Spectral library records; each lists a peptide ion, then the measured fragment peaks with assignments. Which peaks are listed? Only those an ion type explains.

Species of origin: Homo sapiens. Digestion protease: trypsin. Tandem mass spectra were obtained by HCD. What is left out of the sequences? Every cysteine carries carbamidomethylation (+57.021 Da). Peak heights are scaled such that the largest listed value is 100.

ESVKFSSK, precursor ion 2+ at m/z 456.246
101.108 : 3 = imm K
102.055 : 12 = a1
120.081 : 4 = imm F
129.102 : 100 = y1-H2O
130.086 : 31 = y1-NH3
147.113 : 35 = y1
189.087 : 7 = a2
199.071 : 8 = b2-H2O
216.135 : 5 = y2-H2O
217.082 : 10 = b2
228.171 : 3 = internal VK
234.145 : 19 = y2
298.139 : 3 = b3-H2O
298.673 : 4 = y5++
321.177 : 15 = y3
348.208 : 3 = y6++
382.719 : 4 = y7-H2O++
391.723 : 15 = y7++
447.240 : 90 = p-H2O++
450.234 : 5 = y4-H2O
468.245 : 34 = y4
573.304 : 14 = b5-H2O
596.341 : 33 = y5
660.337 : 4 = b6-H2O
678.346 : 3 = b6
695.410 : 13 = y6
782.442 : 9 = y7
Probability correct: 99%

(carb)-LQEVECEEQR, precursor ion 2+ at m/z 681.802
101.071 : 46 = imm Q
102.055 : 14 = imm E
112.087 : 4 = imm R-NH3
129.102 : 54 = a1
157.097 : 21 = b1
175.119 : 33 = y1
201.123 : 7 = internal EV-CO
229.117 : 6 = internal EV
230.113 : 8 = internal QE-CO
240.098 : 9 = internal QE-H2O
258.109 : 28 = internal QE
268.129 : 8 = b2-NH3
272.070 : 7 = internal EC-H2O
285.156 : 40 = b2
286.151 : 8 = y2-NH3
290.081 : 7 = internal EC
303.178 : 29 = y2
357.177 : 12 = internal QEV
397.170 : 6 = b3-NH3
414.197 : 21 = b3
419.123 : 7 = internal ECE
432.220 : 18 = y3
561.261 : 15 = y4
594.751 : 23 = y9-H2O++
704.271 : 5 = y5-NH3
721.293 : 60 = y5
832.330 : 13 = y6-H2O
833.311 : 7 = y6-NH3
850.337 : 100 = y6
949.404 : 83 = y7
1061.423 : 4 = y8-NH3
1078.447 : 75 = y8
1189.482 : 13 = y9-NH3
1206.512 : 10 = y9
Probability correct: 99%

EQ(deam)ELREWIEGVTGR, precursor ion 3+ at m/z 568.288
102.055 : 30 = a1
158.092 : 10 = y1-NH3
159.092 : 62 = imm W
173.128 : 12 = internal VT-CO
175.119 : 26 = y1
183.113 : 7 = internal VT-H2O
187.071 : 5 = internal EG
201.123 : 25 = internal VT
215.139 : 16 = internal EL-CO
231.096 : 12 = a2
232.140 : 16 = y2
240.134 : 8 = internal GVT-H2O
241.082 : 16 = b2-H2O
243.132 : 8 = internal EL
258.146 : 6 = internal GVT
259.091 : 11 = b2
316.162 : 9 = y3-NH3
333.188 : 29 = y3
370.124 : 7 = b3-H2O
432.254 : 10 = y4
472.228 : 8 = internal REW
489.278 : 80 = y5
600.310 : 21 = y6-H2O
618.321 : 100 = y6
639.304 : 11 = b5-H2O
657.318 : 6 = b5
658.359 : 20 = y11++
722.880 : 31 = y12++
731.408 : 17 = y7
768.352 : 32 = b6-H2O
786.367 : 12 = b6
787.394 : 10 = y13++
954.431 : 45 = b7-H2O
972.440 : 18 = b7
1067.520 : 12 = b8-H2O
Probability correct: 99%